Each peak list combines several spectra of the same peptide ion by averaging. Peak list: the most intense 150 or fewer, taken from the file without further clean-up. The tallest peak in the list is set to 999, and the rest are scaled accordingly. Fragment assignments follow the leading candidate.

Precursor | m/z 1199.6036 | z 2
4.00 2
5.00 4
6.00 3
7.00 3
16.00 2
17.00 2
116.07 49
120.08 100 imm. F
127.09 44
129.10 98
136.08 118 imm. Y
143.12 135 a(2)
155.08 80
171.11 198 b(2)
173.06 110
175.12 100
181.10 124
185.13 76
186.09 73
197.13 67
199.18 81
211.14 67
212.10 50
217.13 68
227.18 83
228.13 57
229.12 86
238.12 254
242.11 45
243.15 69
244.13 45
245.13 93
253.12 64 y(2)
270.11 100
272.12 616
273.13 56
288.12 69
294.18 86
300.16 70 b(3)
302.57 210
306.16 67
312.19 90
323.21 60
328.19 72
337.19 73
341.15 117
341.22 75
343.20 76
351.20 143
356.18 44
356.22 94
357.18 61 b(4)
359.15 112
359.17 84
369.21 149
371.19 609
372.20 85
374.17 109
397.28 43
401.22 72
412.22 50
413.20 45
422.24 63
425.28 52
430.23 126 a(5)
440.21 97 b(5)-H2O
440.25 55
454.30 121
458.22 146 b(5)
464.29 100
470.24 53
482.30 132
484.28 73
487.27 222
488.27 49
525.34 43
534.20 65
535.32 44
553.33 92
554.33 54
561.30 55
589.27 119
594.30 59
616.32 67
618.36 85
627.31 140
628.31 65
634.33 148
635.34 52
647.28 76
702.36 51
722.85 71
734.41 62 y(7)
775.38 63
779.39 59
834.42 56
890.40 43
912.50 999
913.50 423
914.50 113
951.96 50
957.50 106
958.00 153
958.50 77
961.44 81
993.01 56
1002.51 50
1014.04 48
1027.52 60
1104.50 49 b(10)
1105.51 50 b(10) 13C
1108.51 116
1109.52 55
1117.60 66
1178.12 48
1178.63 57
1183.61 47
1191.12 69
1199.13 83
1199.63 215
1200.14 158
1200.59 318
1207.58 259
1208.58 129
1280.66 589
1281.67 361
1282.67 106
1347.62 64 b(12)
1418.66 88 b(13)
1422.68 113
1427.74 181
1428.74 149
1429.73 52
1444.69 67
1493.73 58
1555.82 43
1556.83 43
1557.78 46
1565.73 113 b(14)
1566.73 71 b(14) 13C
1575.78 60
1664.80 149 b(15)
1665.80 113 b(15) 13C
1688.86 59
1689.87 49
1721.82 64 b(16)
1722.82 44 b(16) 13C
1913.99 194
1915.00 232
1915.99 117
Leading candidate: AVEGTPFEC[Carbamidomethyl]LKDAFVGPTLIAY, 0.99
Modified residues: carbamidomethylation on C9
Formula: C111H168N24O33S
Matched intensity: 12%
Bond coverage: 11 of 21
From protein: Large ribosomal subunit protein uL10 (rplJ, P0A7J3)

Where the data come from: Sample organism: Escherichia coli. The fragmentation method was HCD.